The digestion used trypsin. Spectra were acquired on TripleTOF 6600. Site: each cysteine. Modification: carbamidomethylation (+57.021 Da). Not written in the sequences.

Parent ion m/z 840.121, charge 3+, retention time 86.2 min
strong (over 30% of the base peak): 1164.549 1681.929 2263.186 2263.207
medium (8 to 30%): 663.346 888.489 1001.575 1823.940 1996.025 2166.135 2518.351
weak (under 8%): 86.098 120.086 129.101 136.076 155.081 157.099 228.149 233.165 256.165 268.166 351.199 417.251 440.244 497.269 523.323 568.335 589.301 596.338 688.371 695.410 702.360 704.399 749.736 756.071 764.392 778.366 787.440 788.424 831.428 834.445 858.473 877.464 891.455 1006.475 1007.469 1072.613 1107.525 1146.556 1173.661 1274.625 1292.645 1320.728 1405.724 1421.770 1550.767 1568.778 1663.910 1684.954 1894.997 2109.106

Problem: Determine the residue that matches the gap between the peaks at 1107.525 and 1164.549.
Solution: It works out to 57.024, which fits glycine (G) (residue mass 57.021).

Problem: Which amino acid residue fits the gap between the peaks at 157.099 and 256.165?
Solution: That is a gap of 99.066, so it matches valine (V) (residue mass 99.068).

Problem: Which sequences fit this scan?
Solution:
- VGVPGLTAGVVYLKGTDIDTVNSSR, confident

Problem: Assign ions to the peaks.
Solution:
663.346 → y6
778.366 → y7
891.455 → y8
1006.475 → y9
1107.525 → y10
1164.549 → y11
1292.645 → y12
1405.724 → y13
1568.778 → y14
834.445 → y15²⁺
1823.940 → y17
1894.997 → y18
1996.025 → y19
2109.106 → y20
2166.135 → y21
2263.186 → y22
157.099 → b2
256.165 → b3
523.323 → b6
695.410 → b8
1274.625 → y12-H2O
1550.767 → y14-H2O
129.101 → a2
2518.351 → parent
155.081 → internal PG
268.166 → internal PGL
497.269 → internal PGLTAG
86.098 → L/I immonium
136.076 → Y immonium

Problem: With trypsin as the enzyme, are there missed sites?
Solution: 1 altogether: after K14.

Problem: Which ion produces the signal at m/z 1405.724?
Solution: m/z 1405.724, ion y13, the last 13 residues (LKGTDIDTVNSSR), charge 1+.